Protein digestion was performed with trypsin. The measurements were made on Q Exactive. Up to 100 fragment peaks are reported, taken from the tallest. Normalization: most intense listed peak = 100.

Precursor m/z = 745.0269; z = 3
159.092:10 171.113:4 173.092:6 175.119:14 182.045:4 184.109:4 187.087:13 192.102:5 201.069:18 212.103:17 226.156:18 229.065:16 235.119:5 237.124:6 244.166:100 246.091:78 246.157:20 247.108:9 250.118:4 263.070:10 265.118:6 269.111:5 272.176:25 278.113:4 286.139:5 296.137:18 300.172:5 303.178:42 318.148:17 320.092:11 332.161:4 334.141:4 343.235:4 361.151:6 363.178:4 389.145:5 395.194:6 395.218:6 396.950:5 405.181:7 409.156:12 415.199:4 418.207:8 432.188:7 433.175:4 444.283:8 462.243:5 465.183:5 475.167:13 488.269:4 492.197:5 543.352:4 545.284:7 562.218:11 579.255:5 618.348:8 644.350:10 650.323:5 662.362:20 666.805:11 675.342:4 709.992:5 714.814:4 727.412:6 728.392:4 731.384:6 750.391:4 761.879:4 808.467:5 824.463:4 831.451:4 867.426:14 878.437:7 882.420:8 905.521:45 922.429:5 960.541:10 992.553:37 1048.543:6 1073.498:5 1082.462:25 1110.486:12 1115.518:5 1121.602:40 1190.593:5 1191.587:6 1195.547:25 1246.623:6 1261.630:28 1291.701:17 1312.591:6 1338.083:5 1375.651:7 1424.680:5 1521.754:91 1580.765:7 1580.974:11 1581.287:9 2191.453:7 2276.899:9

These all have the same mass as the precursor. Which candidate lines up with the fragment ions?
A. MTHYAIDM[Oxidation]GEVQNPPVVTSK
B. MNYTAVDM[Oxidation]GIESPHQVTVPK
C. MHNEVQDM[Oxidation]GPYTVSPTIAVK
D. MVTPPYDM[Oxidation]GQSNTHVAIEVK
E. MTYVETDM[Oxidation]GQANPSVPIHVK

Option B: MNYTAVDM[Oxidation]GIESPHQVTVPK.

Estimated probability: 99%
Marked peaks: 226.156 is y_2-H2O; 229.065 is b_2-NH3; 244.166 is y_2; 246.091 is b_2; 272.176 is y_5++; 286.139 is int(AVD); 318.148 is int(M[Oxidation]GI); 320.092 is int(DM[Oxidation]G); 343.235 is y_3; 363.178 is int(PHQ); 409.156 is b_3; 433.175 is int(AVDM[Oxidation]); 444.283 is y_4; 462.243 is int(PHQV); 488.269 is y_9-NH3++; 492.197 is b_4-H2O; 543.352 is y_5; 662.362 is int(PHQVTV); 808.467 is y_7; 905.521 is y_8; 992.553 is y_9; 1121.602 is y_10; 1291.701 is y_12